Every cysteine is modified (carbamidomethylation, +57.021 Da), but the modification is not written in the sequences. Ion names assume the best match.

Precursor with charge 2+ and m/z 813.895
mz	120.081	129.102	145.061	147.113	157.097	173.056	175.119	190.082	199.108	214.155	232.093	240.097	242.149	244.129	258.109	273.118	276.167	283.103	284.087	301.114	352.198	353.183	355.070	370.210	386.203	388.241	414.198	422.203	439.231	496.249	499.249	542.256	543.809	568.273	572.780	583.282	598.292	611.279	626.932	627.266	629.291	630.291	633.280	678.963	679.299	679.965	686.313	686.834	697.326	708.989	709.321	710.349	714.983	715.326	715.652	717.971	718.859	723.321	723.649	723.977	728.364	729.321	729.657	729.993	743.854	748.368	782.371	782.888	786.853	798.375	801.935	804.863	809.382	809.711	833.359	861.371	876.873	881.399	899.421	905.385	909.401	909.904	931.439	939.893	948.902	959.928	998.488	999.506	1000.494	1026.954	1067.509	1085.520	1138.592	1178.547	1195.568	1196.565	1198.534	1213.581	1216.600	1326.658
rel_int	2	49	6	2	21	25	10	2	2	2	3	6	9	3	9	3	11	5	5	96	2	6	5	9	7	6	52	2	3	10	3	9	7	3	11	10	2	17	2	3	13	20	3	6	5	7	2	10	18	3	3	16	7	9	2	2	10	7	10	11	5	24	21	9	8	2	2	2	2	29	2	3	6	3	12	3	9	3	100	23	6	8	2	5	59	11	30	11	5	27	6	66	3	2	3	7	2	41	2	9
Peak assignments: y1 175.119, y2 276.167, y3 439.231, y4 496.249, y5 583.282, y6 697.326, y7 798.375, y8 899.421, y9 998.488, y10 1085.520, y11 1213.581, y12 1326.658, b1 173.056, b2 301.114, b3 414.198, b4 542.256, b5 629.291, b6 728.364, y3-NH3 422.203, y10-H2O 1067.509, y11-H2O 1195.568, y11-NH3 1196.565, y11-H2O²⁺ 598.292, y13-H2O²⁺ 718.859, b2-H2O 283.103, b2-NH3 284.087, b5-H2O 611.279, b6-H2O 710.349, a1 145.061, a2 273.118, a3 386.203, internal-QL-CO 214.155, internal-QL 242.149, internal-QLQ 370.210
Best candidate: [+43.0058]-EQLQSVTTNSGYTR - probable
Calculated monoisotopic mass: 1625.7645 Da; Explained intensity: 55%; Backbone bonds with an ion: 13 of 13; From protein: TP53-binding protein 1 (TP53BP1, Q12888); Position in protein: 193-206; Observed mass: 1625.775 Da

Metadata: Sample species: Homo sapiens. The sample: strain: U2OS; treatment: hydroxyurea; time: 2 h; extract: His10-SUMO-2 conjugate purification (denaturing). Cleavage enzyme: trypsin. The spectra were recorded with HCD fragmentation.